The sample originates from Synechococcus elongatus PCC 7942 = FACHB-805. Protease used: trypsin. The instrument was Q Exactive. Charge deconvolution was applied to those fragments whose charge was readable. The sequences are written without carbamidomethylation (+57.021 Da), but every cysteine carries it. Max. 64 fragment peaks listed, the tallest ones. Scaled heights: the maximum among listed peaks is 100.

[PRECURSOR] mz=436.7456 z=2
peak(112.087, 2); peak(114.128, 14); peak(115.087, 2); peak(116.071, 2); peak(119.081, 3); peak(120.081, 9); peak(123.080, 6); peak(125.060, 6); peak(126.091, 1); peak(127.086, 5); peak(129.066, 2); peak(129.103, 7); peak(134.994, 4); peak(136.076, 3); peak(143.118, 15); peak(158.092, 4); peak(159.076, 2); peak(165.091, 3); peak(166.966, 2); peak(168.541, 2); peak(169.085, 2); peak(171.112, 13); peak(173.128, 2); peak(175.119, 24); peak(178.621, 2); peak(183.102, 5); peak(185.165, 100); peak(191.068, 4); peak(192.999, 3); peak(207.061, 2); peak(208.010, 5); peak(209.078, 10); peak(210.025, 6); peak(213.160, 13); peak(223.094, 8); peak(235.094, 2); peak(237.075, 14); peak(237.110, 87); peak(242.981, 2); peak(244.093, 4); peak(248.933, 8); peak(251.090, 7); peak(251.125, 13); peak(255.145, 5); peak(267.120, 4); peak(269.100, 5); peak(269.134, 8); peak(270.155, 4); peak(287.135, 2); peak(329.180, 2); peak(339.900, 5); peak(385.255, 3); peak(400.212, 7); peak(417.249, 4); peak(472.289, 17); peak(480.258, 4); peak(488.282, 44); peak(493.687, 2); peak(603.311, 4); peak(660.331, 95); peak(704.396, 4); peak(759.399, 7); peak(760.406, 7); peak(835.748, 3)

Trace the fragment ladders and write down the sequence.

In neutral form, the 2+ precursor at m/z 436.7456 has a mass of 871.477 Da.

The y ladder begins at 19.018 (water plus a proton) and is read from the C-terminus:
y1 175.119: +156.101 = R
y3 417.249: +242.130 = a gap that could be E + L/I, or K + N
y4 488.282: +71.033 = A
y5 603.311: +115.029 = tentatively D
y6 660.331: +57.020 = G
y7 759.399: +99.068 = V
MH+ exceeds the last y ion by 113.08, corresponding to L/I

Putting the steps together: LVG[115.029 Da]A[242.130 Da]R. This is not a full sequence. Each L may be isoleucine.

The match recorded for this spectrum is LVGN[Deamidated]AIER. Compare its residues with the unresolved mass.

Gap 115.029 -> N[Deamidated] (115.027)
Gap 242.130 -> IE (242.127)
Its calculated mass is 871.476 Da, and the precursor gives 871.477.

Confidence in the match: 99%
Labelled peaks: [(112.087, "imm(R-NH3)"), (158.092, "y1-NH3+"), (175.119, "y1+"), (185.165, "a2+"), (213.160, "b2+"), (244.093, "internal GN[Deamidated]A"), (287.135, "y2-NH3+"), (417.249, "y3+"), (488.282, "y4+"), (603.311, "y5+"), (660.331, "y6+"), (759.399, "y7+")]